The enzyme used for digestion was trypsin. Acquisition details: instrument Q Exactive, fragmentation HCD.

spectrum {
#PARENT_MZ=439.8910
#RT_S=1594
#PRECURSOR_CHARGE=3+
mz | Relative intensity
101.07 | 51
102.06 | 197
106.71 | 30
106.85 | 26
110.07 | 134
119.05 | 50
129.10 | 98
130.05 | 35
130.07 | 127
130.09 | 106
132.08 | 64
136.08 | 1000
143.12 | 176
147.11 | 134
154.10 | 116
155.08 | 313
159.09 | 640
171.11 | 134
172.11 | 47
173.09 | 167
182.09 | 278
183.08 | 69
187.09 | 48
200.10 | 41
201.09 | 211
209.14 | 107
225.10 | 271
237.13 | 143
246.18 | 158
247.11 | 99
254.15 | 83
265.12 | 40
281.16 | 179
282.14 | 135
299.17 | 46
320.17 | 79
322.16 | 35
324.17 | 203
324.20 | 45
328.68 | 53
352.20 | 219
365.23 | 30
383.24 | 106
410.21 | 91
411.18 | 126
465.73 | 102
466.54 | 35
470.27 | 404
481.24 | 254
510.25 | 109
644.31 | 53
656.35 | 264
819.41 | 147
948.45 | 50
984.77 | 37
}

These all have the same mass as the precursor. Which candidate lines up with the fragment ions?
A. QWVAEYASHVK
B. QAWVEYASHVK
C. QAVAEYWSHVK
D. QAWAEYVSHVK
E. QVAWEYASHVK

Candidate C.

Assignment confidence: 0.99
Fragment annotation: immonium Y (136.08), immonium W (159.09), y_4 (470.27), b_2-H2O (182.09), internal-SH (225.10), y_5 (656.35), b_5-H2O (481.24), b_4-H2O (352.20), internal-AE (201.09), internal-SHV (324.17), immonium E (102.06), b_3-H2O (281.16), internal-AV-CO (143.12), internal-AE-CO (173.09), y_2 (246.18), y_6 (819.41), internal-HV (237.13), b_3-NH3 (282.14), y_1 (147.11), immonium H (110.07), internal-AV (171.11), internal-WSH (411.18), y_8 2+ (510.25), internal-HV-CO (209.14), y_3 (383.24), y_1-NH3 (130.09), y_7-H2O 2+ (465.73), y_1-H2O (129.10), y_6 2+ (410.21), y_5-NH3 2+ (320.17), b_2-NH3 (183.08), y_5 2+ (328.68), b_6-H2O (644.31), a_1 (101.07), y_7 (948.45), a_2 (172.11), b_3 (299.17), b_2 (200.10), y_3-H2O (365.23)